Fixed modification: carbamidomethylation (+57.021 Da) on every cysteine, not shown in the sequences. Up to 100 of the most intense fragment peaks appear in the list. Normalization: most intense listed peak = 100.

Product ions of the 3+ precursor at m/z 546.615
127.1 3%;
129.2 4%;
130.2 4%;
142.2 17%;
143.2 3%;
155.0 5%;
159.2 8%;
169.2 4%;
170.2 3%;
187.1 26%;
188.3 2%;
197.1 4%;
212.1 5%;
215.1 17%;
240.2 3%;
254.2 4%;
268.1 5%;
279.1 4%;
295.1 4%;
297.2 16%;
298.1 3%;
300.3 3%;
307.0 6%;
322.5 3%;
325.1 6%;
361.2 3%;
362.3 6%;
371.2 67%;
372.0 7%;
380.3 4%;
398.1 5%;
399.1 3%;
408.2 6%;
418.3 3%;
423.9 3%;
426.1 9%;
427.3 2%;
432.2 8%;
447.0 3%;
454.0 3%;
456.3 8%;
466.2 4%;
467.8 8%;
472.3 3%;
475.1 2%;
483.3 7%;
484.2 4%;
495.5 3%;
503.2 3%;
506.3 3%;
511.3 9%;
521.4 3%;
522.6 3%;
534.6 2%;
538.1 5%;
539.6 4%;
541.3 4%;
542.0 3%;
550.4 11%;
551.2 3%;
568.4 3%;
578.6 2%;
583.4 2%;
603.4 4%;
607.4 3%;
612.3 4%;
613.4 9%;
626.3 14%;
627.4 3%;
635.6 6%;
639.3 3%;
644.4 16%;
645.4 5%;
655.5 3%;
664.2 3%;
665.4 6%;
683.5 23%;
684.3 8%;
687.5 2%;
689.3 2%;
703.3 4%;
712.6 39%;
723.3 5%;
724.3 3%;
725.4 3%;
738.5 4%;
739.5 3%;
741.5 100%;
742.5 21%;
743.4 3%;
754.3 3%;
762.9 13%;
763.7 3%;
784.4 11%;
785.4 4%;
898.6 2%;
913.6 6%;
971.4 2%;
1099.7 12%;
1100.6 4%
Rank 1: ITGPGIWGDPPDREK
Estimated confidence: near certain
Other contenders: n/a
Share of listed intensity explained: 53%; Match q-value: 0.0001; From protein: Aldo/keto reductase (KEC54_26815, A0AAX3WEL7); Species: Methylorubrum extorquens; Measured neutral mass: 1636.823 Da; Order not fixed by the main ion series: P4-G5, G8-D9, P11-D12, R13-K15
Ions assigned: 432.2: y3 | 644.4: y5 | 741.5: y6 | 371.2: y6++ | 913.6: y8 | 1099.7: y9 | 550.4: y9++ | 456.3: y12+++ | 712.6: y13++ | 762.9: y14++ | 215.1: b2 | 426.1: b5 | 187.1: a2 | 511.3: a6 | 626.3: y5-H2O or y11-H2O++ | 159.2: Imm-W | 427.3: b5 M+1 | 645.4: y5 M+1 | 742.5: y6 M+1 | 1100.6: y9 M+1

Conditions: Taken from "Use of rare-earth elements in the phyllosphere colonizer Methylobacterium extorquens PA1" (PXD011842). Sample from Methylorubrum extorquens PA1. Sample details: strain: PA1; material: bacterial cells; setting: in planta (Arabidopsis thaliana phyllosphere). Protease used: trypsin. Spectra were acquired by HCD fragmentation; the instrument was Orbitrap Fusion. The fragment scans are low resolution (about ±0.5 m/z).